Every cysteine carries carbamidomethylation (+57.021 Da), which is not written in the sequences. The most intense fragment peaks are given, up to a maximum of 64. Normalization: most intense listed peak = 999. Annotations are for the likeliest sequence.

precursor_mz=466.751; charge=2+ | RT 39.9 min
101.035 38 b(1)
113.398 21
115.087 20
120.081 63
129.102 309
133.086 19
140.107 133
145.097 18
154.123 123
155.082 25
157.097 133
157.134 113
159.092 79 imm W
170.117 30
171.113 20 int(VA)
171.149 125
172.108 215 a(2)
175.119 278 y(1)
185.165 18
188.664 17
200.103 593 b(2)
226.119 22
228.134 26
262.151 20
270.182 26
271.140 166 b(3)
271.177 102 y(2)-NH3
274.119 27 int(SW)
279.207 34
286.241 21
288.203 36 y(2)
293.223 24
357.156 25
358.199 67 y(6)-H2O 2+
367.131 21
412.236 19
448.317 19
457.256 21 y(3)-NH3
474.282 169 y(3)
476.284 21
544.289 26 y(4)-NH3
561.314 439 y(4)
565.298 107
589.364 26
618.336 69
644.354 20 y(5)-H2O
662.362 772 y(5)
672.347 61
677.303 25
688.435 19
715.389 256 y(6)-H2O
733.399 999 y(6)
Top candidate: [Carbamyl]-GVATSWLR (confidence 0.85)
PTMs: carbamylation on the N-terminus
Monoisotopic mass: 931.4876 Da
Matched intensity: 71%
Backbone bonds with an ion: 7 of 7
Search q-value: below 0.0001
Organism: Mus musculus
Precursor neutral mass: 931.487 Da
Residues the ladder does not order: none

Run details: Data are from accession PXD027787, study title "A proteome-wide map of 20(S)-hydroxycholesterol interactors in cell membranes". This one is from Mus musculus. Experimental condition: strain: NIH3T3; material: cell lysate; extract: biotinylated 20(S)-hydroxycholesterol probe pulldown. Proteins were digested with trypsin. Dissociation method: HCD.